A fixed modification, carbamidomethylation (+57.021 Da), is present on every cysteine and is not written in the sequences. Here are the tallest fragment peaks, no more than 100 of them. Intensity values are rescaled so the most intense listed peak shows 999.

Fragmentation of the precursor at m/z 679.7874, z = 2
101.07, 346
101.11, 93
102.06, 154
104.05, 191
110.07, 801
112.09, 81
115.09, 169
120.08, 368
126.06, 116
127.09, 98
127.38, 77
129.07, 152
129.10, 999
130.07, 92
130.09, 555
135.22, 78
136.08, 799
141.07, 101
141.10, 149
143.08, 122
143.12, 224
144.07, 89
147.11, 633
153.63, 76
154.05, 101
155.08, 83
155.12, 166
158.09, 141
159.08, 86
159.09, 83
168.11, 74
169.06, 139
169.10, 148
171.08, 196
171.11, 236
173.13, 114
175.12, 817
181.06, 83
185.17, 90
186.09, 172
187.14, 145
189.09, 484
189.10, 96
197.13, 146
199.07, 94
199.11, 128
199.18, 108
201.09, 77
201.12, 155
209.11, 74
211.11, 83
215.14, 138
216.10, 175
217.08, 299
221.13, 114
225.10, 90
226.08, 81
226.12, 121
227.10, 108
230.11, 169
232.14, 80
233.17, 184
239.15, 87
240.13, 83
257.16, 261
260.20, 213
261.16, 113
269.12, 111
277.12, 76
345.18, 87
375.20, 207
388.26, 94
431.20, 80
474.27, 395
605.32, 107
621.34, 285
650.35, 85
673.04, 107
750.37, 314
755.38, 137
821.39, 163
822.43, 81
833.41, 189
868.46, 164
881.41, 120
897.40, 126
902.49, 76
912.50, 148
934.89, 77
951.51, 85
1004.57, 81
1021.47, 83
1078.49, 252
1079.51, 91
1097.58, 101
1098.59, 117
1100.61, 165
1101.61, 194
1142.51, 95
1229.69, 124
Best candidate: SEGGM(ox)MEFVAER, 70% / SEGGMM(ox)EFVAER, 30%
Source protein: DNA-directed RNA polymerase subunit beta (rpoB, Q7WRD9)
Organism: Bordetella bronchiseptica
Assigned peaks, assuming the first: 102.06 (immonium E) | 104.05 (immonium M) | 112.09 (immonium R-NH3) | 120.08 (immonium F) | 158.09 (y1-NH3) | 175.12 (y1) | 189.09 (a2) | 199.07 (b2-H2O) | 217.08 (b2) | 375.20 (y3) | 474.27 (y4) | 621.34 (y5) | 750.37 (y6) | 881.41 (y7) | 1142.51 (y10)
Likely co-fragmented peptide: KGAPTGWGLTQIK [z=2] - 147.11 (y1) | 257.16 (b3) | 260.20 (y2) | 388.26 (y3) | 755.38 (b8) | 868.46 (b9) | 1097.58 (b11) | 1100.61 (y10)

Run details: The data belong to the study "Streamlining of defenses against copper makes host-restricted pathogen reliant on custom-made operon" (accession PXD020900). The sample was sourced from Bordetella bronchiseptica. French press lysis; ultracentrifugation into soluble and insoluble fractions; short SDS-PAGE stacking, one gel slice per sample, in-gel trypsin digestion; nanoLC C18 500 mm, 170 min gradient; Q Exactive HCD top-15 DDA. Digestion was done with trypsin. Analysis was carried out on Q Exactive.